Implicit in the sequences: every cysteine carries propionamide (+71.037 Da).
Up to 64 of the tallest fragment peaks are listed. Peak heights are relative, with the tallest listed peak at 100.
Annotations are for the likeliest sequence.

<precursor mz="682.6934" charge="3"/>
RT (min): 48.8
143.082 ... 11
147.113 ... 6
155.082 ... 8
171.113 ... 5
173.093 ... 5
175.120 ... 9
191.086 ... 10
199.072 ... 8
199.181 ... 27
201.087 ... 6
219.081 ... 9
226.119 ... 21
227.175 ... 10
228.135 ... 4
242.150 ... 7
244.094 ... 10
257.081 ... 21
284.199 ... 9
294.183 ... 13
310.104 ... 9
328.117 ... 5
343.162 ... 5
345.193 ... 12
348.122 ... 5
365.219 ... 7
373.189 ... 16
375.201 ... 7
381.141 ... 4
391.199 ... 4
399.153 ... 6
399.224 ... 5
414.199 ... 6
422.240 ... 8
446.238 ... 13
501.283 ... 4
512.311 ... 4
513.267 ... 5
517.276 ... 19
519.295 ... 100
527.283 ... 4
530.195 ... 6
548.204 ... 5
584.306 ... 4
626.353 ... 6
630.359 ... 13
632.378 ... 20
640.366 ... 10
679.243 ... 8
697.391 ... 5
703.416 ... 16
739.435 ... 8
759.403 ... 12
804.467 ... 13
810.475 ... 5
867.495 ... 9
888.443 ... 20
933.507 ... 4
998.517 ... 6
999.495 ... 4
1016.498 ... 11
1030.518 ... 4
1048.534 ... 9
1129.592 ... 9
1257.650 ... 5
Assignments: {"147.113": "y1+", "294.183": "y2+", "365.219": "y3+", "422.240": "y4+", "519.295": "y5+", "632.378": "y6+", "703.416": "y7+", "804.467": "y8+", "933.507": "y9+", "1048.534": "y10+", "227.175": "b2+", "284.199": "b3+", "512.311": "b5+", "640.366": "b6+", "739.435": "b7+", "810.475": "b8+", "867.495": "b9+", "1030.518": "y10-H2O+", "199.181": "a2+", "155.082": "internal PG", "171.113": "internal IG", "173.093": "internal TA", "226.119": "internal PGA", "228.135": "internal QV", "244.094": "internal DQ", "343.162": "internal DQV", "373.189": "internal PGAF", "399.224": "internal IGLD", "414.199": "internal GLDQ"}
Leading candidate: IIGLDQVAGMS[Formyl]ETALPGAFK 0.90
Modified residues: formylation on S11
Elemental formula: C91H148N22O29S
Calculated monoisotopic mass: 2045.0503 Da
Error: +3.9 ppm
Protein's organism: Homo sapiens
Neutral mass: 2045.058 Da
Residues whose order the peaks leave open: L4-D5

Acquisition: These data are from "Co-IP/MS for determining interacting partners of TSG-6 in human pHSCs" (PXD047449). Sample source (organism): Homo sapiens. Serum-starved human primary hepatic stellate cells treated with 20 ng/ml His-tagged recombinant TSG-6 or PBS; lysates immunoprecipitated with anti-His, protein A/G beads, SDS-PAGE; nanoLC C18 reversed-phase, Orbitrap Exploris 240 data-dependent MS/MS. Sample conditions: material: primary hepatic stellate cells; treatment: vehicle (PBS); time: 2 h; extract: anti-His tag co-immunoprecipitation. The digestion used trypsin. Peptide fragmentation: HCD.